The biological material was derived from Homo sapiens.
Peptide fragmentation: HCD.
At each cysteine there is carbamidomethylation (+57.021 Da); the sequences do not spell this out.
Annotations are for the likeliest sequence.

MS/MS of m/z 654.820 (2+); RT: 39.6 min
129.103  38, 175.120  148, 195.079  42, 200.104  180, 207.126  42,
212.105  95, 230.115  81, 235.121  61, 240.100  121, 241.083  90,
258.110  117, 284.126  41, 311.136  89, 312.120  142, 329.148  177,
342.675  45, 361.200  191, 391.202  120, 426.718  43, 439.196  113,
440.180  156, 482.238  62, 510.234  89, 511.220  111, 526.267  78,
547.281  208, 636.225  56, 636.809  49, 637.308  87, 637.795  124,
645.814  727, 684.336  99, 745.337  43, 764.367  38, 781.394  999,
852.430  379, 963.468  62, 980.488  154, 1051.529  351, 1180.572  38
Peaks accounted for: {"175.12": "y1", "200.10": "internal AQ", "207.13": "internal PH-CO", "230.12": "a2", "235.12": "internal PH", "240.10": "b2-H2O", "241.08": "b2-NH3", "258.11": "b2", "311.14": "b3-H2O", "312.12": "b3-NH3", "329.15": "b3", "361.20": "y2", "391.20": "y5(2+)", "426.72": "y6(2+)", "439.20": "b4-H2O", "440.18": "b4-NH3", "482.24": "y7-NH3(2+)", "510.23": "b5-H2O", "511.22": "b5-NH3", "526.27": "y8(2+)", "547.28": "y3", "645.81": "p-H2O(2+)", "684.34": "y4", "745.34": "b7-NH3", "764.37": "y5-NH3", "781.39": "y5", "852.43": "y6", "963.47": "y7-NH3", "980.49": "y7", "1051.53": "y8", "1180.57": "y9"}
Peptide: QEAQAPHWWR (99%)
Modified residues: none; Formula: C60H81N19O15; Intensity explained: 90%; Backbone bonds with an ion: 9 of 9; Protein match: Large ribosomal subunit protein mL38 (MRPL38, Q96DV4)